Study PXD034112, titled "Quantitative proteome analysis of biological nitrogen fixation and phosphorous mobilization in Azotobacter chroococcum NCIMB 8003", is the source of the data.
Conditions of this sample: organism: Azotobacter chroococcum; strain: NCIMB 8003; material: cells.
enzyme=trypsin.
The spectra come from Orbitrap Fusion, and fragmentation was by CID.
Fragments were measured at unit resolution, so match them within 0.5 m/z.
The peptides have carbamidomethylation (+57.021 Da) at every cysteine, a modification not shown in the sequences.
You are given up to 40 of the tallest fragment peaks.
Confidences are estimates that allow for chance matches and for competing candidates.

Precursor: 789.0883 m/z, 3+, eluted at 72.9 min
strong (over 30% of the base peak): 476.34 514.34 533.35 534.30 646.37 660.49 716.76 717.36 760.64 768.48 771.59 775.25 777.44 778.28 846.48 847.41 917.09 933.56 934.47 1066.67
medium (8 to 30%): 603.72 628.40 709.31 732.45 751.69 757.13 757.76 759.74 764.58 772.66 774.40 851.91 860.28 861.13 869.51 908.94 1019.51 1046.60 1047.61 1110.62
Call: YQQLKDSGVDANLSSLLGEISK, 0.99
Calculated mass: 2364.2173 Da
Observed mass: 2364.243 Da
Stretches of unproven order: Y1-V9, D10-A11, S15-L16, L17-G18, E19-I20, S21-K22
Peak annotations:
  933.56 y9
  533.35 y5 or b4
  646.37 y6
  716.76 b13(2+)
  934.47 y9 iso1
  760.64 b14(2+)
  846.48 y8
  917.09 y18(2+) or b17(2+)
  660.49 b12(2+)
  1066.67 b20(2+)
  476.34 y4
  603.72 b11(2+)
  628.40 y6-18
  1046.60 y10
  1019.51 b9